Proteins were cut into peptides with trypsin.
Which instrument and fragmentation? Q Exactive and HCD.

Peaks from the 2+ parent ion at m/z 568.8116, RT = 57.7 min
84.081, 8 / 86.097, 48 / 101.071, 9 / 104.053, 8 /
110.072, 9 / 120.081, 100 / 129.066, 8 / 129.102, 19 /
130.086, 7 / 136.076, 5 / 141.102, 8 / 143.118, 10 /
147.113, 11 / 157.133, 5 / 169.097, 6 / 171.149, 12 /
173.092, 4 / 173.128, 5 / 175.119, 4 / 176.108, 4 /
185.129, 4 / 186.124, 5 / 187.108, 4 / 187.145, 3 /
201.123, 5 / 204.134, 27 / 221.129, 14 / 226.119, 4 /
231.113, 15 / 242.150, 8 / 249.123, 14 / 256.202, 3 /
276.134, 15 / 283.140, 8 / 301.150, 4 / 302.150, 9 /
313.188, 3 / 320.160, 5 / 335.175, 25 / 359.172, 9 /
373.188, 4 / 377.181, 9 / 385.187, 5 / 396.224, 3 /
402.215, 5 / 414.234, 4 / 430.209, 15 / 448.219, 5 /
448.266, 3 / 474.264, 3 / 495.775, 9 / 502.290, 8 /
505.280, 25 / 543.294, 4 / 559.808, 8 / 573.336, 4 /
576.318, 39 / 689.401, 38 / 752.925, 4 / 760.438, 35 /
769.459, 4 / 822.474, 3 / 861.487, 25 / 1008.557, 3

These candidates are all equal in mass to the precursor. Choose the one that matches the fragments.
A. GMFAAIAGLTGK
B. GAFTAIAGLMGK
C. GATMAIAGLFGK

The answer is B. b and y ions matched to peaks: 2 for A, 13 for B and 4 for C.

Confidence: secure, 99%
Matched peaks: 84.081 is K-NH3 immonium; 86.097 is L/I immonium; 101.071 is a2+; 104.053 is M immonium; 120.081 is F immonium; 129.066 is b2+; 129.102 is y1-H2O+; 130.086 is y1-NH3+; 147.113 is y1+; 157.133 is int(AI-CO); 173.092 is int(TA); 185.129 is int(AI); 186.124 is y2-H2O+; 187.108 is y2-NH3+; 204.134 is y2+; 221.129 is int(FT-CO); 231.113 is int(FT-H2O); 242.150 is int(IAG); 249.123 is int(FT); 276.134 is b3+; 302.150 is int(AFT-H2O); 313.188 is int(AIAG); 320.160 is int(AFT); 335.175 is y3+; 359.172 is b4-H2O+; 373.188 is int(AGLM); 377.181 is b4+; 430.209 is b5-H2O+; 448.219 is b5+; 495.775 is y10-H2O++; 505.280 is y5+; 543.294 is b6-H2O+; 559.808 is prec-H2O++; 576.318 is y6+; 689.401 is y7+; 760.438 is y8+; 861.487 is y9+; 1008.557 is y10+